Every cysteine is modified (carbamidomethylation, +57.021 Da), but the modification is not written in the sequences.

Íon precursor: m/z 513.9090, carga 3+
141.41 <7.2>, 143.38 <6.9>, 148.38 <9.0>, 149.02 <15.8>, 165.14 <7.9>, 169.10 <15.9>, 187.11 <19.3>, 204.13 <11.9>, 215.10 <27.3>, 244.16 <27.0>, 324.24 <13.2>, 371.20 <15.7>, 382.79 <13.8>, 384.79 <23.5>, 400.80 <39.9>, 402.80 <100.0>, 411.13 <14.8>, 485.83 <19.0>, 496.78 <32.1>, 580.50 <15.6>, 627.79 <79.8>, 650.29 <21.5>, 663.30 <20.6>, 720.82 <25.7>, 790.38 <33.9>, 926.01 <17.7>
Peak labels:
187.11 → a2
204.13 → y2
215.10 → b2
627.79 → y11^2+
663.30 → y12^2+
720.82 → y13^2+
790.38 → y7
Proposed sequence: VDAPETHTVCPEGK
How sure: 0.90
Modified residues: only the fixed ones; Error: +1.1 ppm; Explained intensity: 34%; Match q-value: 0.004; Observed mass: 1538.705 Da; Order not fixed by the main ion series: P4-H7, T8-E12, G13-K14

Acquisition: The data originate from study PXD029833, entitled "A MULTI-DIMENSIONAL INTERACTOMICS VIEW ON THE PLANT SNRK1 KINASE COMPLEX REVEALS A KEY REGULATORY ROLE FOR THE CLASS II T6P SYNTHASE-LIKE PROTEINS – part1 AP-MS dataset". The sample analysed here came from Arabidopsis thaliana. Protease used: trypsin.